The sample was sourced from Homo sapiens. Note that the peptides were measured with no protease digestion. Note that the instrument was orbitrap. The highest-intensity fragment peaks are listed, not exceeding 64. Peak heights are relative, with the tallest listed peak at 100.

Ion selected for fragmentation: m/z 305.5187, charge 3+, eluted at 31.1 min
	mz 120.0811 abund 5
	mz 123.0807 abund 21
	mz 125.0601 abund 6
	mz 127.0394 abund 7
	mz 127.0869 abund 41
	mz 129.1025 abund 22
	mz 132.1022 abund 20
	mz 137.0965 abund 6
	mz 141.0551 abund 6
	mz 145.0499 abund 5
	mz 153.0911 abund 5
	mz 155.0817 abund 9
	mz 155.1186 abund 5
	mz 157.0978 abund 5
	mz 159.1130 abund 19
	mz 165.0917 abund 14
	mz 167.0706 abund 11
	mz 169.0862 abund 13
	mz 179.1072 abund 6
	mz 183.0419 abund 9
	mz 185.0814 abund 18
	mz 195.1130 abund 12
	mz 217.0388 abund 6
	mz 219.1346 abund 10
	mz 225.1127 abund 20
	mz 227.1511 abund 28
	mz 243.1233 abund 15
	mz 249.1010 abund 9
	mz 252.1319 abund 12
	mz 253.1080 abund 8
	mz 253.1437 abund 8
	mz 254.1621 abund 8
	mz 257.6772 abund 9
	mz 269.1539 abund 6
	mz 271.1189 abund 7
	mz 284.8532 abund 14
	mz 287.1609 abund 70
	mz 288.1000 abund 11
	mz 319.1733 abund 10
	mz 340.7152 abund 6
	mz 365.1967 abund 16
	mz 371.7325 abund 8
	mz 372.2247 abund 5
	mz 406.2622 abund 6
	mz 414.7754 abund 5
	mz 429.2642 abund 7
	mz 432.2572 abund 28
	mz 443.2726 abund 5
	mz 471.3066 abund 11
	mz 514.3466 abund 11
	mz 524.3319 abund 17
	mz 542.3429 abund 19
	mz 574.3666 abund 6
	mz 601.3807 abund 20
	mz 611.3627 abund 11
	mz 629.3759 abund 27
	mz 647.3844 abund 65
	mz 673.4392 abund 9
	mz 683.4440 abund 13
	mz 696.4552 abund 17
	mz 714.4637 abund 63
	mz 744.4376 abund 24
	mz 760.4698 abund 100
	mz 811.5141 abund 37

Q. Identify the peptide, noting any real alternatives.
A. GPSVRKASL
Posterior probability: 99%
Close rivals: -

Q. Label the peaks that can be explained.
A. 760.4698 = y7, 127.0869 = a2, 132.1022 = y1, 471.3066 = internal SVRK, 219.1346 = y2, 673.4392 = y6, 155.0817 = b2, 254.1621 = y7+++, 371.7325 = y7-H2O++, 429.2642 = y8++, 574.3666 = y5, 443.2726 = internal RKAS, 372.2247 = y7-NH3++